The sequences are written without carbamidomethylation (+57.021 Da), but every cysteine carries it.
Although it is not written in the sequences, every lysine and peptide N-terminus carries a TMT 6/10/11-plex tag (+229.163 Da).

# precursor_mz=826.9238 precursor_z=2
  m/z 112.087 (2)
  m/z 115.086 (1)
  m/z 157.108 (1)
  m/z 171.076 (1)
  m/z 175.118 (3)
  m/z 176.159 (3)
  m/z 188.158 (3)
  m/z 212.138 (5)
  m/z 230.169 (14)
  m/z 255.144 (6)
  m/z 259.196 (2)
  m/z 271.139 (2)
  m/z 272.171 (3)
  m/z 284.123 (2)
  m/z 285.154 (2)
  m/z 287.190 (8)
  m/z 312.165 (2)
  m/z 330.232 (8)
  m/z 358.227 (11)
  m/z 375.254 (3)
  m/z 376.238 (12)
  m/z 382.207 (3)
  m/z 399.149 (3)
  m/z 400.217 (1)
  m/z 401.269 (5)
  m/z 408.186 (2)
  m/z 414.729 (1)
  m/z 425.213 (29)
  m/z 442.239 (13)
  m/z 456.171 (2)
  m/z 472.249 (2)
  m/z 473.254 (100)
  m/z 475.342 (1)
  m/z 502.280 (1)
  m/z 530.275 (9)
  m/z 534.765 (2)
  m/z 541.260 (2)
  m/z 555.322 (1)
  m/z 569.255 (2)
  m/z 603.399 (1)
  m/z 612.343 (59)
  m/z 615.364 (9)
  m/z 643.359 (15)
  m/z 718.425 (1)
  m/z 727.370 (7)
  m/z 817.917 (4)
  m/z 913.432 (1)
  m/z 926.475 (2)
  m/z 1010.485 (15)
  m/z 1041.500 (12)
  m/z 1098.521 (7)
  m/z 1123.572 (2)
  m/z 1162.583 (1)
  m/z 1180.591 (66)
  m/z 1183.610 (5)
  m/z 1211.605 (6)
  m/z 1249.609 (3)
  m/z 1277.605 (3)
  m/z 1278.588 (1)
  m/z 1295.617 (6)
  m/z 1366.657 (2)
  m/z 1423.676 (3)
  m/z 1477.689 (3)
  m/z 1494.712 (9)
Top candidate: GADGLPGEDGIP[Oxidation]GPR [0.75]; or something else [0.25]
Ion assignments: 112.087: R-NH3 immonium; 157.108: y1-H2O; 171.076: internal P[Oxidation]G; 175.118: y1; 230.169: tag ion; 255.144: y2-NH3; 259.196: a1; 272.171: y2; 284.123: internal PGE; 287.190: b1; 312.165: y3-NH3; 330.232: a2; 358.227: b2; 399.149: internal PGED; 425.213: y4-NH3; 442.239: y4; 456.171: internal PGEDG; 473.254: b3; 502.280: a4; 530.275: b4; 555.322: y5; 569.255: internal PGEDGI; 612.343: y6; 615.364: a5; 643.359: b5; 727.370: y7; 817.917: precursor-H2O²⁺; 913.432: y9; 926.475: b8; 1010.485: y10; 1041.500: b9; 1098.521: b10; 1123.572: y11; 1162.583: y12-H2O; 1180.591: y12; 1183.610: a11; 1211.605: b11; 1277.605: y13-H2O; 1278.588: y13-NH3; 1295.617: y13; 1366.657: y14

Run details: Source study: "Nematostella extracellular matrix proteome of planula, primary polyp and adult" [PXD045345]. The sample is from Nematostella vectensis. Experimental condition: material: decellularized mesoglea (extracellular matrix). The enzyme used for digestion was trypsin. MS used: Q Exactive.